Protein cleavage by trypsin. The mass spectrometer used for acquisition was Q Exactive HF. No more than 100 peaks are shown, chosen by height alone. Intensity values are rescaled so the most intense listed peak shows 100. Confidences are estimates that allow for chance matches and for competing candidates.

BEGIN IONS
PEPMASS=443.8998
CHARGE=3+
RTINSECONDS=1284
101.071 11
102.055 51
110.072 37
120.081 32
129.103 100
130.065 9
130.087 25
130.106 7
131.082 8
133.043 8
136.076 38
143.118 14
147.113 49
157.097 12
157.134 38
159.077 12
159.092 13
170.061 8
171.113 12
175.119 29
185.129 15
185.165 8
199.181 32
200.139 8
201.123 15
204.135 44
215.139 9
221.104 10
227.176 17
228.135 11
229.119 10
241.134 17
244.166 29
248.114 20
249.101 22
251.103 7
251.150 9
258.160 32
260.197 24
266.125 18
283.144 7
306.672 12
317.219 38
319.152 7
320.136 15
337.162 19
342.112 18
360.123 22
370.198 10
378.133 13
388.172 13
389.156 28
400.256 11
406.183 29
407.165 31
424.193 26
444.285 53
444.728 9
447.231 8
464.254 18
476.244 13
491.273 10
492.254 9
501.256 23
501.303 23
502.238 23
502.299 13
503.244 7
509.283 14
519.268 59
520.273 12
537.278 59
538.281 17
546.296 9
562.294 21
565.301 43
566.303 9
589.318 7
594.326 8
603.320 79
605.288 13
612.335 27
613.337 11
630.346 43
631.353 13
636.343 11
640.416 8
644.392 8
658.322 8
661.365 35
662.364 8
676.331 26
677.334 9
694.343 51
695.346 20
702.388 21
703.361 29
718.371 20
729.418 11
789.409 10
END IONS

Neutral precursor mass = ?
1328.678 Da; that is (m/z − 1.00728) times 3.

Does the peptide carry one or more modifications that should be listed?
Yes; oxidation on M9.

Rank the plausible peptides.
QHASLVETM[+15.9949]LGK
Confidence: secure, 99%

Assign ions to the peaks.
147.11	y1
204.14	y2
317.22	y3
464.25	y4
565.30	y5
694.34	y6
266.13	b2
337.16	b3
424.19	b4
537.28	b5
636.34	b6
129.10	y1-H2O
130.09	y1-NH3
400.26	y4-CH4SO
447.23	y4-NH3
501.30	y5-CH4SO
630.35	y6-CH4SO
676.33	y6-H2O
729.42	y7-CH4SO
248.11	b2-H2O
249.10	b2-NH3
319.15	b3-H2O
320.14	b3-NH3
406.18	b4-H2O
407.17	b4-NH3
519.27	b5-H2O
101.07	a1
509.28	a5
360.12	internal ETM[+15.9949]-H2O
378.13	internal ETM[+15.9949]
102.06	imm E
110.07	imm H
130.11	y1-H2O 13C
520.27	b5-H2O 13C
538.28	b5 13C
566.30	y5 13C
631.35	y6-CH4SO 13C
677.33	y6-H2O 13C
695.35	y6 13C

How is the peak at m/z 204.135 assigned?
m/z 204.135 = y2; the last 2 residues (GK), charge 1+.

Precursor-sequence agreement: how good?
Calculated m/z 443.8992 implies an error of +1.3 ppm.

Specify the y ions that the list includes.
y1, y2, y3, y4, y5 and y6.

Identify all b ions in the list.
b2, b3, b4, b5 and b6.